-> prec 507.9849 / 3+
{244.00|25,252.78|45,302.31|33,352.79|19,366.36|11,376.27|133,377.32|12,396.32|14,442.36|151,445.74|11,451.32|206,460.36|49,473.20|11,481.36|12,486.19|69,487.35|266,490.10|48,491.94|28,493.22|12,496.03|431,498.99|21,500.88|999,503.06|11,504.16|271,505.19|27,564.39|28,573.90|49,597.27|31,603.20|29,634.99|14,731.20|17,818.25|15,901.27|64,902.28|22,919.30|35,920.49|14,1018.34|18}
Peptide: (tmt)-LAIGFSTVQK(tmt), 0.99
Elemental formula: C65[13C]8H122N14[15N]2O18 | Calculated monoisotopic mass: 1520.9332 Da | Error: -0.2 ppm | Matched intensity: 59% | Backbone bonds with an ion: 3 of 9 | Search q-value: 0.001 | Taxon: Mus musculus | Residues the ladder does not order: L1-T7
Interpreted peaks:
{244.00|25 [unknown],252.78|45 [y2++],302.31|33 [y3++],352.79|19 [unknown],366.36|11 [unknown],376.27|133 [y1],377.32|12 [y1 iso1],396.32|14 [unknown],442.36|151 [unknown],445.74|11 [unknown],451.32|206 [b7-H2O++],460.36|49 [unknown],473.20|11 [unknown],481.36|12 [unknown],486.19|69 [y2-H2O],487.35|266 [unknown],490.10|48 [unknown],491.94|28 [unknown],493.22|12 [unknown],496.03|431 [unknown],498.99|21 [unknown],500.88|999 [b8-H2O++],503.06|11 [unknown],504.16|271 [y2],505.19|27 [y2 iso1],564.39|28 [unknown],573.90|49 [b9++],597.27|31 [unknown],603.20|29 [y3],634.99|14 [unknown],731.20|17 [unknown],818.25|15 [unknown],901.27|64 [unknown],902.28|22 [unknown],919.30|35 [b7],920.49|14 [b7 iso1],1018.34|18 [unknown]}

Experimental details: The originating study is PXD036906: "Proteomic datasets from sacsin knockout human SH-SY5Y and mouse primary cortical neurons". Source organism: Mus musculus. The protease used was trypsin. Ion dissociation was performed by CID. The fragment scans are low resolution (about ±0.5 m/z).